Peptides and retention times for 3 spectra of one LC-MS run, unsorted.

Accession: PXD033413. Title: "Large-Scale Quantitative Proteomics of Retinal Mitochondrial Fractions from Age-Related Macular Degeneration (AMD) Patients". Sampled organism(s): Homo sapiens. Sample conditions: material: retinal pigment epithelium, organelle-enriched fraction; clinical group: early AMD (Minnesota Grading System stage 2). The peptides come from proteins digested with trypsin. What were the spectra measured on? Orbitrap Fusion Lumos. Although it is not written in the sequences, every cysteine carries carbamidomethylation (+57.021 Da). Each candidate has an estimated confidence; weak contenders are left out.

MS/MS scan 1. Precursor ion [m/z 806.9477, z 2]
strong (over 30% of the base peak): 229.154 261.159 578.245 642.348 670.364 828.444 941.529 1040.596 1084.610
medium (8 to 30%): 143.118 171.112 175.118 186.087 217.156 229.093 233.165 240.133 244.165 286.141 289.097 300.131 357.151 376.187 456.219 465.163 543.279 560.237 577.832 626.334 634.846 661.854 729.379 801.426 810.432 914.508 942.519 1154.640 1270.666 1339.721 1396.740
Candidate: KEVGEVSVLVNNAGVV 0.99
Peak identities: 186.087 [internal NA]; 217.156 [y2]; 229.093 [internal NN]; 240.133 [b2-H2O]; 286.141 [internal EVG]; 300.131 [internal NNA]; 357.151 [internal NNAG]; 543.279 [b5]; 577.832 [b11 2+]; 626.334 [b12-NH3 2+]; 634.846 [b12 2+]; 642.348 [b6]; 661.854 [b13-NH3 2+]; 670.364 [b13 2+]; 729.379 [b7]; 810.432 [b8-H2O]; 828.444 [b8]; 941.529 [b9]; 1040.596 [b10]; 1154.640 [b11]; 1339.721 [b13]; 1396.740 [b14]
Eluted at 87.2 min

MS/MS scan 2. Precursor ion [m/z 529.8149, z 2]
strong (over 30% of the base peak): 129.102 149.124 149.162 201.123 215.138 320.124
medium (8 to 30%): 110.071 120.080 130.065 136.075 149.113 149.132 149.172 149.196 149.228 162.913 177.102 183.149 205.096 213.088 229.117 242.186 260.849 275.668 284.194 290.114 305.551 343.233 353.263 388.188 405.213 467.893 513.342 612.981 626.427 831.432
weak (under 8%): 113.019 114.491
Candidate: GFDILGIKPV 0.99
Peak identities: 120.080 [imm. F]; 177.102 [a2]; 205.096 [b2]; 215.138 [y2]; 284.194 [internal ILG]; 320.124 [b3]; 343.233 [y3]; 513.342 [y5]; 626.427 [y6]
Eluted at 121.7 min

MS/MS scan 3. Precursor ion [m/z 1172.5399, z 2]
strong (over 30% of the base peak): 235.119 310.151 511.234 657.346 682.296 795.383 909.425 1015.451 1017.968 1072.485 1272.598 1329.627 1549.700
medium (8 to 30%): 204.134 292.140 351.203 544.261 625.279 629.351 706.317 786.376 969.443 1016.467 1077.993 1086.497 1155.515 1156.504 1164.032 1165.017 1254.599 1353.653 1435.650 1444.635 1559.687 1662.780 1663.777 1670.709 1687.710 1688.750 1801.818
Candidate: TAHPHIENDGTVYNIGNCFGK 0.99
Peak identities: 204.134 [y2]; 235.119 [internal HP]; 292.140 [b3-H2O]; 310.151 [b3]; 351.203 [y3]; 511.234 [y4]; 544.261 [b5]; 625.279 [y5]; 629.351 [a6]; 657.346 [b6]; 682.296 [y6]; 706.317 [internal PHIEND]; 786.376 [b7]; 795.383 [y7]; 909.425 [y8]; 969.443 [y17 2+]; 1015.451 [b9]; 1017.968 [y18 2+]; 1072.485 [b10]; 1077.993 [y19-NH3 2+]; 1086.497 [y19 2+]; 1155.515 [b11-H2O]; 1156.504 [b11-NH3]; 1164.032 [prec-NH3 2+]; 1254.599 [b12-H2O]; 1272.598 [b12]; 1329.627 [y12]; 1435.650 [b13]; 1444.635 [y13]; 1549.700 [b14]; 1662.780 [b15]; 1663.777 [b15 M+1]; 1670.709 [y15-NH3]; 1687.710 [y15]
Eluted at 51.9 min